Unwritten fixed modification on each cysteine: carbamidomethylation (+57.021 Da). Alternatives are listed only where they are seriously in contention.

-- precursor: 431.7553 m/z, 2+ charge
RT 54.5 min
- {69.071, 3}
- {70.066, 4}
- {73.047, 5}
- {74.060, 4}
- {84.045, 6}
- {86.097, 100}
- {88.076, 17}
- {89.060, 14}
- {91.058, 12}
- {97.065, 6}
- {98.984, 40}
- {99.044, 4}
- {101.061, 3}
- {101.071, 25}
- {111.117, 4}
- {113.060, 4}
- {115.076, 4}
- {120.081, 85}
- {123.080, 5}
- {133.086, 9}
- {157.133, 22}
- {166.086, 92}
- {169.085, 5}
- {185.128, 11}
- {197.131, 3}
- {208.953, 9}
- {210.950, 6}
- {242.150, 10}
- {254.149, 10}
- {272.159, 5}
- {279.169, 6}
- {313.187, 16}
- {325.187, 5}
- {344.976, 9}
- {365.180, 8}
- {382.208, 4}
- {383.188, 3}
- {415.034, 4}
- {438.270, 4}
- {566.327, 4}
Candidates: {"ALQLGTLF": "90%"}
Mods: none
Molecular formula: C41H67N9O11
Intensity explained: 67%
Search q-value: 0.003
Termini: one end was not made by the enzyme
Order not shown by the fragments: A1-L2, L4-T6
What each peak is: {"imm(T)": 74.060, "imm(Q-NH3)": 84.045, "imm(L/I)": 86.097, "imm(Q)": 101.071, "imm(F)": 120.081, "a2": 157.133, "y1": 166.086, "b2": 185.128, "internal LQ": 242.150, "internal LGT-H2O": 254.149, "internal LGT": 272.159, "y2": 279.169, "b3": 313.187, "b6-H2O": 566.327}

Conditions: Conditions of this sample: material: liver. The digesting enzyme was trypsin. MS/MS fragmentation: HCD.